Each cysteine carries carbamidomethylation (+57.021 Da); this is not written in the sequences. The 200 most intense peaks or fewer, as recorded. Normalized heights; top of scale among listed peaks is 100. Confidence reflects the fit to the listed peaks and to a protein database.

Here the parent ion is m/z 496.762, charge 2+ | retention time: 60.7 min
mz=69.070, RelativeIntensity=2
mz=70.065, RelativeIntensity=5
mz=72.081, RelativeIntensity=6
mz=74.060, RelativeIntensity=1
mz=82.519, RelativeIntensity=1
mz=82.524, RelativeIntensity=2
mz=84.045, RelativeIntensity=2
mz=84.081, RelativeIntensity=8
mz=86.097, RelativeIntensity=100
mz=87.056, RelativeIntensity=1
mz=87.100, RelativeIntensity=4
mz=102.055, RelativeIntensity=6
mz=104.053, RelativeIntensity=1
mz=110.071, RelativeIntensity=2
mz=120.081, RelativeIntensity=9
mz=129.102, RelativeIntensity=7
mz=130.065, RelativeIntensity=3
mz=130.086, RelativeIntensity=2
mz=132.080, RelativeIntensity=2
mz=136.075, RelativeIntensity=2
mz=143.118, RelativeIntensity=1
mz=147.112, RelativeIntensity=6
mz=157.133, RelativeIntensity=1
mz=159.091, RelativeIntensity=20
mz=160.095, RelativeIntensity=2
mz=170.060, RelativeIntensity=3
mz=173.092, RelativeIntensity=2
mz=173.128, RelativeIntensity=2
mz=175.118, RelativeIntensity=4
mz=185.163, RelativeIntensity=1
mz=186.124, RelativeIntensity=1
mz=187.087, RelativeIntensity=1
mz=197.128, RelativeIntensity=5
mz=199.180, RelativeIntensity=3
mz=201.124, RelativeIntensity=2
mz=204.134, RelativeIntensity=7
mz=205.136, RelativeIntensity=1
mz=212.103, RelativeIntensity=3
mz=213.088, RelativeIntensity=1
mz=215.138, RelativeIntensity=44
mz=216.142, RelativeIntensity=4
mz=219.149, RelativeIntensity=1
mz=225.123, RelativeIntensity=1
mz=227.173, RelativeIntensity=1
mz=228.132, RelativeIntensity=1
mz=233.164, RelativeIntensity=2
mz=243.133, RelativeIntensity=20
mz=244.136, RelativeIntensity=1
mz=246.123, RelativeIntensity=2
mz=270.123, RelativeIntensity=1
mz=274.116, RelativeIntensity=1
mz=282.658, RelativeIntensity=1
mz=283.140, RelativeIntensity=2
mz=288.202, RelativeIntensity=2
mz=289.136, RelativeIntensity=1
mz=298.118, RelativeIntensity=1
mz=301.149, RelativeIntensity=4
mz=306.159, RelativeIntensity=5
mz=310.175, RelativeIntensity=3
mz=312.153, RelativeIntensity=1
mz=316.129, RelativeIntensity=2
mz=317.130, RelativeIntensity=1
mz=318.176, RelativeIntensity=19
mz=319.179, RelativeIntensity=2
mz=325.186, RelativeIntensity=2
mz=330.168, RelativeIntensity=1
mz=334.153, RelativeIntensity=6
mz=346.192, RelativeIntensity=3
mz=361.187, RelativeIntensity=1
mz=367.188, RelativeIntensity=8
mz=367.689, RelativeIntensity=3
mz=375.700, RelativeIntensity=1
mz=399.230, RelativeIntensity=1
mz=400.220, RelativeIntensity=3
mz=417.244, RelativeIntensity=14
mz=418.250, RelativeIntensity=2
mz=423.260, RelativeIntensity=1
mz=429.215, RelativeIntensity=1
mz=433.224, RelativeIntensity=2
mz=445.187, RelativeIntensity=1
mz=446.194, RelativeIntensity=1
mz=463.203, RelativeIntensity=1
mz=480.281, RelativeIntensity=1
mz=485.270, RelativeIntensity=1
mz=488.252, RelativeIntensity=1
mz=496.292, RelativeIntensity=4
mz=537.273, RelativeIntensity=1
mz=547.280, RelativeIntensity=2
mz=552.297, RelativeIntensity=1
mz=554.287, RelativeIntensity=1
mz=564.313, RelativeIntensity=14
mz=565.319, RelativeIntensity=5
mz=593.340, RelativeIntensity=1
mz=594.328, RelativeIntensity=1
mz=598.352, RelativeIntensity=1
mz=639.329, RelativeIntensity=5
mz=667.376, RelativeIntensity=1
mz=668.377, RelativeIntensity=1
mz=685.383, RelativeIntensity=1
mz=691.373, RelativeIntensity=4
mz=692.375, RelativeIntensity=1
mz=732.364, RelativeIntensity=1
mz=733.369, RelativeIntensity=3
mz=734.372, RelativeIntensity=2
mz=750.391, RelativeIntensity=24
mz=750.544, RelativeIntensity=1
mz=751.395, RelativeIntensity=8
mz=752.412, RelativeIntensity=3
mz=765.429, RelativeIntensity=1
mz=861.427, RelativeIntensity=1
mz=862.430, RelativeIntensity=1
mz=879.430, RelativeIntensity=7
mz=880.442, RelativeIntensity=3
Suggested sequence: IEWFVNGK (99%)
PTMs: none
Chemical formula: C48H69N11O12
Calculated monoisotopic mass: 991.5127 Da
Bond coverage: 7 of 7
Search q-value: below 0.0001
Order not fixed by the main ion series: none
Fragment ions: 147.112 is y1, 204.134 is y2, 318.176 is y3, 417.244 is y4, 564.313 is y5, 282.658 is y5^2+, 750.391 is y6, 375.700 is y6^2+, 879.430 is y7, 243.133 is b2, 429.215 is b3, 129.102 is y1-H2O, 130.086 is y1-NH3, 186.124 is y2-H2O, 301.149 is y3-NH3, 399.230 is y4-H2O, 400.220 is y4-NH3, 547.280 is y5-NH3, 733.369 is y6-NH3, 367.188 is y6-NH3^2+, 861.427 is y7-H2O, 225.123 is b2-H2O, 215.138 is a2, 488.252 is precursor-NH3^2+, 298.118 is int. EW-H2O, 306.159 is int. WF-CO, 316.129 is int. EW, 334.153 is int. WF, 361.187 is int. FVN, 433.224 is int. WFV, 72.081 is Imm-V, 84.045 is Imm-E-H2O, 84.081 is Imm-K-NH3, 86.097 is Imm-L/I, 87.056 is Imm-N, 102.055 is Imm-E, 120.081 is Imm-F, 159.091 is Imm-W, 87.100 is Imm-L/I isotope, 160.095 is Imm-W isotope, 205.136 is y2 isotope, 216.142 is a2 isotope, 244.136 is b2 isotope, 317.130 is int. EW isotope, 319.179 is y3 isotope, 367.689 is y6-NH3^2+ isotope, 418.250 is y4 isotope, 565.319 is y5 isotope, 734.372 is y6-NH3 isotope, 751.395 is y6 isotope

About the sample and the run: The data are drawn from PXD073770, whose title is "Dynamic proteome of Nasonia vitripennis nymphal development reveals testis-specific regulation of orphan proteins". Taxonomy: Nasonia vitripennis. Protein digestion was performed with trypsin. Acquisition was done on Q Exactive HF.